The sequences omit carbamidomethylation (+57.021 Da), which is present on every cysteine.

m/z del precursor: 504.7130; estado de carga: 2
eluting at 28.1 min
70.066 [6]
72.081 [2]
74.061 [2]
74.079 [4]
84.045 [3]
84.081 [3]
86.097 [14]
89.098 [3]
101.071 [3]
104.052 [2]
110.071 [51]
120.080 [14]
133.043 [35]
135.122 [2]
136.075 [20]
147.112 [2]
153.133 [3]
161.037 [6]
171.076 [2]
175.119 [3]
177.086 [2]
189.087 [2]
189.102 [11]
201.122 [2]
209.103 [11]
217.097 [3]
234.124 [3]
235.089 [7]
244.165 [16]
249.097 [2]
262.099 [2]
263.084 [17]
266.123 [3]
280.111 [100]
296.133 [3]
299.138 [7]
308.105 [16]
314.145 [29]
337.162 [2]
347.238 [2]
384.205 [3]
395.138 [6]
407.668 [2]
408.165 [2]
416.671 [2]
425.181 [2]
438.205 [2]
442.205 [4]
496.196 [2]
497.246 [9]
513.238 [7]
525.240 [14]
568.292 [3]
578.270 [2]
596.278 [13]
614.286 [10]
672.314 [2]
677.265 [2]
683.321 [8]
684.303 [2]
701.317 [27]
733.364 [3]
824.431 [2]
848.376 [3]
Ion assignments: 177.086 [y2], 314.145 [y3], 442.205 [y4], 513.238 [y5], 614.286 [y6], 701.317 [y7], 848.376 [y8], 308.105 [b2], 395.138 [b3], 416.671 [b7 2+], 296.133 [y3-H2O], 425.181 [y4-NH3], 596.278 [y6-H2O], 299.138 [y6-NH3 2+], 677.265 [b6-H2O], 407.668 [b7-H2O 2+], 133.043 [a1], 280.111 [a2], 496.196 [precursor-NH3 2+], 171.076 [internal ST-H2O], 189.087 [internal ST], 209.103 [internal HA], 266.123 [internal QH], 337.162 [internal AQH], 438.205 [internal TAQH], 74.061 [imm(T)], 84.045 [imm(Q-NH3)], 101.071 [imm(Q)], 110.071 [imm(H)], 120.080 [imm(F)]
Sequences that fit:
1) CFSTAQHAS - almost certain, 99%
Mods: only the fixed ones | Matched intensity: 67% | Protein match: Heterogeneous nuclear ribonucleoprotein L (HNRNPL, P14866) | Position in protein: 581-589 | Residues the ladder does not order: A8-S9

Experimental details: Species of origin: Homo sapiens. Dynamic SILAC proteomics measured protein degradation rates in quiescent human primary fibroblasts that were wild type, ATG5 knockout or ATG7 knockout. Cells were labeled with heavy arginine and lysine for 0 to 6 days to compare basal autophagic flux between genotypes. Precursor fragmentation: HCD.